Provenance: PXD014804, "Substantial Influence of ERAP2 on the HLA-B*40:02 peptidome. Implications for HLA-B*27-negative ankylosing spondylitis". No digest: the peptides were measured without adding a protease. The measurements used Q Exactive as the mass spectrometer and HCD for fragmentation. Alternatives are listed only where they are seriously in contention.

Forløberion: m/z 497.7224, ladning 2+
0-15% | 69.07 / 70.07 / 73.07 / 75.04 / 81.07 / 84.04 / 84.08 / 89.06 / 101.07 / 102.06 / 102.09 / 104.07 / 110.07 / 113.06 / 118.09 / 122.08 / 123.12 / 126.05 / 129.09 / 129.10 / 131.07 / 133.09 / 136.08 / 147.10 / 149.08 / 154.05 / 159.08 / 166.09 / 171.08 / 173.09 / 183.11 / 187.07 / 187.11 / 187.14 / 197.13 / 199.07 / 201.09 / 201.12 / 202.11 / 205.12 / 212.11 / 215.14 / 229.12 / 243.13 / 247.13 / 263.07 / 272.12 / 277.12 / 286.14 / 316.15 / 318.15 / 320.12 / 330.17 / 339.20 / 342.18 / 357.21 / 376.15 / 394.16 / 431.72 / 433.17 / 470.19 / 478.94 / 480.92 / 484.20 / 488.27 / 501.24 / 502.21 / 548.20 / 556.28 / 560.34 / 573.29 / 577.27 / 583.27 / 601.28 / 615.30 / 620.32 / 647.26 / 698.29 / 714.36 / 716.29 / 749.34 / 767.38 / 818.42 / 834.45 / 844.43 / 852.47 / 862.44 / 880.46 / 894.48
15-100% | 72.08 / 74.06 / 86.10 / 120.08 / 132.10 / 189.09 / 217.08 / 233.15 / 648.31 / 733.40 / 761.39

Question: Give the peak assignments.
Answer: 132.10 = y1; 247.13 = y2; 394.16 = y3; 217.08 = b2; 316.15 = b3; 601.28 = b6; 229.12 = y2-18; 330.17 = y3-64; 376.15 = y3-18; 615.30 = y6-64; 714.36 = y7-64; 199.07 = b2-18; 470.19 = b5-18; 583.27 = b6-18; 189.09 = a2; 573.29 = a6; 272.12 = VDG internal; 286.14 = DGL internal; 318.15 = GLM(ox) internal; 433.17 = DGLM(ox) internal; 72.08 = immonium V; 84.04 = immonium E-18; 86.10 = immonium L/I; 102.06 = immonium E

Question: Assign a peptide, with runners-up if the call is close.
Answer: {"SEVDGLM(ox)DL": "99%"}

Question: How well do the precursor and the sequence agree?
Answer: Referenced to the computed m/z of 497.7235, the error is -2.2 ppm.

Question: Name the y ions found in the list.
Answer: y1, y2 and y3.

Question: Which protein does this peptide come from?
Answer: Dehydrodolichyl diphosphate synthase complex subunit DHDDS (DHDDS, Q86SQ9), residues 88 to 96.